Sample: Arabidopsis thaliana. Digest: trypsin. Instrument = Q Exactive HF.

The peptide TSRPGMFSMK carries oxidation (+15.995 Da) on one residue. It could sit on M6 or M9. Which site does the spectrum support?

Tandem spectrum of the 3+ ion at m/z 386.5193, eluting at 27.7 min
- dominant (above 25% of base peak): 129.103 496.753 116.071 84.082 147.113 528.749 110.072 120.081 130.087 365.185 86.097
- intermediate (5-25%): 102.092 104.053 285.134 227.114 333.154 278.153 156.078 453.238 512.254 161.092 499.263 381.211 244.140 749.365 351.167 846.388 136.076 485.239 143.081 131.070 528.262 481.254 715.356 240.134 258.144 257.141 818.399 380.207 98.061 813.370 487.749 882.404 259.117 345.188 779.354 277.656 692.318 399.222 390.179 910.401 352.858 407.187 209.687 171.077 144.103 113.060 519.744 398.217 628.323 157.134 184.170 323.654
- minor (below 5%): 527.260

A modification at M6 accounts for y2 at 278.153, y3 at 365.185 and y4 at 512.254, whereas one at M9 does not. The location is M6: TSRPGM(+15.99)FSMK.

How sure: 98%
Identified fragments:
imm K-NH3	84.08
imm M	104.05
imm F	120.08
y1-H2O	129.10
y1-NH3	130.09
y1	147.11
a2	161.09
b2-H2O	171.08
y2	278.15
b6++	323.65
b3	345.19
y3	365.19
SRPG internal	398.22
y7++	407.19
y8-CH4SO++	453.24
b5-H2O	481.25
y8++	485.24
y9-CH4SO++	496.75
b5	499.26
y4	512.25
y9-H2O++	519.74
y9++	528.75
y7-CH4SO	749.37
y7	813.37